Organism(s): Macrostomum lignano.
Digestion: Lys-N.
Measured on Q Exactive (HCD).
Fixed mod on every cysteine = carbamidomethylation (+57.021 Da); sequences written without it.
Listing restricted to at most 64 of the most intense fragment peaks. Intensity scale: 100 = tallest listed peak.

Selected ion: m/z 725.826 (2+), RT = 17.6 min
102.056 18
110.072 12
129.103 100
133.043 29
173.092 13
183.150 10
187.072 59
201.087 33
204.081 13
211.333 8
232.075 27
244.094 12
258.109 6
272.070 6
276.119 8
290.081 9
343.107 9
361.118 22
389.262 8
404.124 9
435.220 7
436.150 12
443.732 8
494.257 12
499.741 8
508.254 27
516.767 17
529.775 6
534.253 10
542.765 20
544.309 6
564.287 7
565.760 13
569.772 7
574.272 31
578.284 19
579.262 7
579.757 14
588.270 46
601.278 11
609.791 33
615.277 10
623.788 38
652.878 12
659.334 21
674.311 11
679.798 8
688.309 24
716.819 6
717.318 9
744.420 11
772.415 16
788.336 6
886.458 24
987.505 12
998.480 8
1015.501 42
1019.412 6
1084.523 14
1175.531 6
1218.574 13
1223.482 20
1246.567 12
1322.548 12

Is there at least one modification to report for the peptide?
None.

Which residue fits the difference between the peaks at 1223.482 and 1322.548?
The residue mass of valine (V) is 99.068, which matches the gap of 99.066.

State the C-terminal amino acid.
Residue: glycine (G).

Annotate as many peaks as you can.
276.119 y(3); 436.150 y(4); 1223.482 y(10); 1322.548 y(11); 544.309 b(4); 659.334 b(5); 772.415 b(6); 886.458 b(7); 443.732 b(7)++; 1015.501 b(8); 508.254 b(8)++; 1175.531 b(9); 588.270 b(9)++; 1246.567 b(10); 623.788 b(10)++; 688.309 b(11)++; 187.072 y(2)-H2O; 258.109 y(3)-H2O; 435.220 b(7)-NH3++; 998.480 b(8)-NH3; 499.741 b(8)-NH3++; 579.262 b(9)-H2O++; 579.757 b(9)-NH3++; 615.277 b(10)-NH3++; 679.798 b(11)-NH3++; 744.420 a(6); 987.505 a(8); 1218.574 a(10); 716.819 p-H2O++; 717.318 p-NH3++; 173.092 internal-AE-CO; 201.087 internal-AE; 204.081 internal-CA-CO; 232.075 internal-CA; 244.094 internal-NE; 272.070 internal-EC-H2O; 290.081 internal-EC; 343.107 internal-ECA-H2O; 361.118 internal-ECA; 404.124 internal-NEC; 102.056 immonium E; 133.043 immonium C(cam)

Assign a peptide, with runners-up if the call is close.
KVCRDINECAEG
Confidence in the match: confident

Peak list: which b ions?
b4, b5, b6, b7, b8, b9, b10 and b11.